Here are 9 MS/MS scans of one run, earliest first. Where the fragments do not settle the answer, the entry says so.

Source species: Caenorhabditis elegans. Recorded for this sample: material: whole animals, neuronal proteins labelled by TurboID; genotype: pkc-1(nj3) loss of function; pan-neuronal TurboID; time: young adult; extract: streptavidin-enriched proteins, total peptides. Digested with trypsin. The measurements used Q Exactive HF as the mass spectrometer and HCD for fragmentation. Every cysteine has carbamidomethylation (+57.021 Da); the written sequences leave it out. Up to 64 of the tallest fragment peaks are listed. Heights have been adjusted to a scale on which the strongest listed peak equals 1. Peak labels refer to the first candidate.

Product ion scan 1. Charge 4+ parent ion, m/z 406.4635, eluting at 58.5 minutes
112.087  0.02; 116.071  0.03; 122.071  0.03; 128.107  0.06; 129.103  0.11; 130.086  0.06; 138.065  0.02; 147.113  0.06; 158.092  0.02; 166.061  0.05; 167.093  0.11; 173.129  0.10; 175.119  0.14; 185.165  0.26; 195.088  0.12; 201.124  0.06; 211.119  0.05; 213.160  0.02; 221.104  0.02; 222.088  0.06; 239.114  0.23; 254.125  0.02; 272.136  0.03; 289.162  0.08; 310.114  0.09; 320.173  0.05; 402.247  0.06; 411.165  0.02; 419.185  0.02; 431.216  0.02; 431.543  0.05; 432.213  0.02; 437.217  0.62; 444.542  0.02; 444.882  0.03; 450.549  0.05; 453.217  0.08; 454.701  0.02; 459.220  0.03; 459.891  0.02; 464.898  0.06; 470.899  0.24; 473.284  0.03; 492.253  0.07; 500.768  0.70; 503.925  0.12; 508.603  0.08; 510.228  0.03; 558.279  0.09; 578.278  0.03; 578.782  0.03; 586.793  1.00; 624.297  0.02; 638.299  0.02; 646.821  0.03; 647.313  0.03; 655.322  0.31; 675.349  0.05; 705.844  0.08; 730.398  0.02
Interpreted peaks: 175.119 y1 | 289.162 y2 | 402.247 y3 | 473.284 y4 | 500.768 y8 2+ | 558.279 y9 2+ | 586.793 y10 2+ | 655.322 y11 2+ | 437.217 y11 3+ | 705.844 y12 2+ | 470.899 y12 3+ | 503.925 y13 3+ | 213.160 b2 | 158.092 y1-NH3 | 272.136 y2-NH3 | 492.253 y8-NH3 2+ | 578.278 y10-NH3 2+ | 185.165 a2 | 167.093 HG-CO internal | 173.129 VT-CO internal | 195.088 HG internal | 201.124 VT internal | 211.119 TH-CO internal | 221.104 TH-H2O internal | 239.114 TH internal | 310.114 HGD internal | 411.165 THGD internal | 112.087 Imm-R-NH3 | 578.782 y10-NH3 2+ M+1
First choice: LVTHGDNREQALNR
P(correct): 0.99
Formula: C66H111N25O23
Precursor error: -2.2 ppm
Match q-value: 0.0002
Measured neutral mass: 1621.825 Da

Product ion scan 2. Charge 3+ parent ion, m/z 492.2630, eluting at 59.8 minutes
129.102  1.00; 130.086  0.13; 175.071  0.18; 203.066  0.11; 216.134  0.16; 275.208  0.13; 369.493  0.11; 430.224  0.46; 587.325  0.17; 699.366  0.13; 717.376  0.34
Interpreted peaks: 275.208 y2 | 717.376 y6 | 587.325 y11 2+ | 203.066 b2 | 129.102 y1-H2O | 130.086 y1-NH3 | 699.366 y6-H2O | 175.071 a2 | 216.134 SK internal
First choice: DSVGASKLPTEDKK
P(correct): 0.90
Formula: C62H107N17O24
Precursor error: -0.2 ppm
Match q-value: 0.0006
Measured neutral mass: 1473.767 Da

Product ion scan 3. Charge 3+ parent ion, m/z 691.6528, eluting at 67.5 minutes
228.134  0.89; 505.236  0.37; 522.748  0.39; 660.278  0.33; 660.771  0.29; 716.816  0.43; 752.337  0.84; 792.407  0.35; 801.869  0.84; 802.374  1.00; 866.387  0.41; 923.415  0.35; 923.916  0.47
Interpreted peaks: 505.236 y4 | 522.748 y9 2+ | 660.278 y11 2+ | 716.816 y12 2+ | 752.337 y13 2+ | 801.869 y14 2+ | 866.387 y15 2+ | 923.415 y16 2+ | 228.134 b2 | 802.374 y14 2+ M+1 | 923.916 y16 2+ M+1
First choice: INNEVAICDRPGNDSENR
P(correct): 0.90
Formula: C81H133N29O33S
Precursor error: +1.2 ppm
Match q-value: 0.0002
Measured neutral mass: 2071.937 Da

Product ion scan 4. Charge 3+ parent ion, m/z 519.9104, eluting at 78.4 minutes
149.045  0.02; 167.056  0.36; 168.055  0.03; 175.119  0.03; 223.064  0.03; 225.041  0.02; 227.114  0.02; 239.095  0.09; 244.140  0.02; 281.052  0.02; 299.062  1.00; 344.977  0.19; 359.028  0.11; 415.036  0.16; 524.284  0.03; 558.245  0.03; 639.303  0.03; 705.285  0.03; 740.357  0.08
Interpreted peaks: 175.119 y1 | 524.284 y4 | 639.303 y5 | 740.357 y6 | 244.140 b2 | 558.245 b5 | 705.285 b6 | 227.114 b2-NH3
First choice: SRPGCM[Oxidation]ITDTTFR
P(correct): 0.90
Formula: C63H104N20O22S2
Precursor error: +1.2 ppm
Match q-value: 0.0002
Measured neutral mass: 1556.709 Da

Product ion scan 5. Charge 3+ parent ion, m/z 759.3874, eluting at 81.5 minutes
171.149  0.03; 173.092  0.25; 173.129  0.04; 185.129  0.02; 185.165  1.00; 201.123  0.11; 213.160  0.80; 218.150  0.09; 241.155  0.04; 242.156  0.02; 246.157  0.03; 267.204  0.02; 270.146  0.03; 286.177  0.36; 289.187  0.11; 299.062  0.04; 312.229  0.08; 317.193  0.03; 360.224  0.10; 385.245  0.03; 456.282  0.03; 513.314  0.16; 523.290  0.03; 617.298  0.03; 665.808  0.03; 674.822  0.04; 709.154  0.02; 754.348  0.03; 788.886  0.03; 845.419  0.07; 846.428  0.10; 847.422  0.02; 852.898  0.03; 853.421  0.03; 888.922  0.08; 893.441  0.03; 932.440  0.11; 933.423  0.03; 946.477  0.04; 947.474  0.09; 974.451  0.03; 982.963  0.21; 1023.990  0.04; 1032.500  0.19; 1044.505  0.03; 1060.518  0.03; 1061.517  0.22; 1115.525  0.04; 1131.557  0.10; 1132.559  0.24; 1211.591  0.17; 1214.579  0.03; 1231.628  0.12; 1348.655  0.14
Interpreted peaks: 218.150 y2 | 289.187 y3 | 360.224 y4 | 523.290 y5 | 893.441 y9 | 1211.591 y12 | 674.822 y13 2+ | 888.922 y18 2+ | 932.440 y19 2+ | 982.963 y20 2+ | 1032.500 y21 2+ | 213.160 b2 | 312.229 b3 | 201.123 y2-NH3 | 974.451 y20-NH3 2+ | 1023.990 y21-NH3 2+ | 185.165 a2
First choice: IVVTSSNAGVHGNFGQANYAAAK
P(correct): 0.99
Formula: C99H154N30O32
Precursor error: +2.6 ppm
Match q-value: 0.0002
Measured neutral mass: 2275.140 Da

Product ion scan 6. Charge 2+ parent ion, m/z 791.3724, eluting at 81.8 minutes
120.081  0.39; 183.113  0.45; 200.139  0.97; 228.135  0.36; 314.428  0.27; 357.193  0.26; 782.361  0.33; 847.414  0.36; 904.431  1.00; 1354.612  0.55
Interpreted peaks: 847.414 y7 | 904.431 y8 | 1354.612 y12 | 228.135 b2 | 357.193 b3-H2O | 200.139 a2 | 782.361 parent-H2O 2+ | 120.081 Imm-F
First choice: QVFSTDGPCINSTR
P(correct): 0.60
Measured neutral mass: 1580.730 Da

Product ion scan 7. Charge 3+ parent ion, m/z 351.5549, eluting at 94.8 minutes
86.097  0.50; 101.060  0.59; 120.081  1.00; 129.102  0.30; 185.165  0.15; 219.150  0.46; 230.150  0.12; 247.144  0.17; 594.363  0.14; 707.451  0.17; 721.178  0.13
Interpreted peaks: 594.363 y5 | 707.451 y6 | 247.144 b2 | 129.102 y1-H2O | 219.150 a2 | 230.150 TK internal | 86.097 Imm-L/I | 120.081 Imm-F
First choice: VFVIAFTKK
P(correct): 0.90
Formula: C53H85N11O11
Precursor error: -0.1 ppm
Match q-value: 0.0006
Measured neutral mass: 1051.643 Da

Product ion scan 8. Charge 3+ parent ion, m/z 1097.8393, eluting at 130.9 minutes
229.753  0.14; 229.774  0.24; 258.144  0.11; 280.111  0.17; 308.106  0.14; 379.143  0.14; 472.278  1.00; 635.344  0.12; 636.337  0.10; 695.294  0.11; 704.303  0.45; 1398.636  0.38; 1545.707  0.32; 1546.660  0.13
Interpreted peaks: 472.278 y4 | 635.344 y5 | 308.106 b2 | 379.143 b3 | 258.144 y2-H2O | 280.111 a2
First choice: CFAADTANQAATNAVQIFGGNGFNSEYPVEK
P(correct): 0.60
Measured neutral mass: 3290.496 Da

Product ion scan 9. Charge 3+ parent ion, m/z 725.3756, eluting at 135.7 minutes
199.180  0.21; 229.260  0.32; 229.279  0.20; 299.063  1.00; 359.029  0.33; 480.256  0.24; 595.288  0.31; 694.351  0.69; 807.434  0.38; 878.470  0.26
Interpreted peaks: 480.256 y4 | 595.288 y5 | 694.351 y6 | 807.434 y7 | 878.470 y8 | 199.180 a2
First choice: LIEDHTVTSTAQALVDSFAR
P(correct): 0.90
Formula: C94H152N26O33
Precursor error: +1.6 ppm
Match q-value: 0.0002
Measured neutral mass: 2173.105 Da